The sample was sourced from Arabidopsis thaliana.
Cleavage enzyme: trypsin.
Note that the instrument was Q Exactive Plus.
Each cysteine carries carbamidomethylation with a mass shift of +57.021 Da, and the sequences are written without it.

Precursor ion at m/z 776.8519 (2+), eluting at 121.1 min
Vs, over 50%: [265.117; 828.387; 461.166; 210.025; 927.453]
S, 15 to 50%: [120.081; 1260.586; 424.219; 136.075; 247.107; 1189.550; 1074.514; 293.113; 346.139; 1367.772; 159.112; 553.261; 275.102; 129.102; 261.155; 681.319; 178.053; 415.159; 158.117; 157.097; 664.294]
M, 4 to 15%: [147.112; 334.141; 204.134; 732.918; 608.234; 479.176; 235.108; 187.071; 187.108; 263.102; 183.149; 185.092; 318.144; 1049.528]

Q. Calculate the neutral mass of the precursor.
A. 1551.689 Da; that is (m/z − 1.00728) times 2.

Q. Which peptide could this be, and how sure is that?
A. EYADFVFQEYGGK, probability 99%

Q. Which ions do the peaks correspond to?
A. 265.117 a2; 828.387 y7; 461.166 b4-H2O; 927.453 y8; 120.081 immonium F; 1260.586 y11; 424.219 y4; 136.075 immonium Y; 1189.550 y10; 1074.514 y9; 293.113 b2; 346.139 b3-H2O; 553.261 y5; 275.102 b2-H2O; 129.102 y1-H2O; 261.155 y3; 681.319 y6; 664.294 y6-NH3; 147.112 y1; 334.141 internal ADF; 204.134 y2; 608.234 b5-H2O; 479.176 b4; 235.108 internal YA; 187.071 internal AD; 187.108 y2-NH3; 263.102 internal DF

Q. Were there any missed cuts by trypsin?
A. Zero missed sites.

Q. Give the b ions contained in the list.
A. b2 and b4.

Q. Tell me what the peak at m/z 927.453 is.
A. For m/z 927.453, the assignment is y8: the last 8 residues (VFQEYGGK), charge 1+.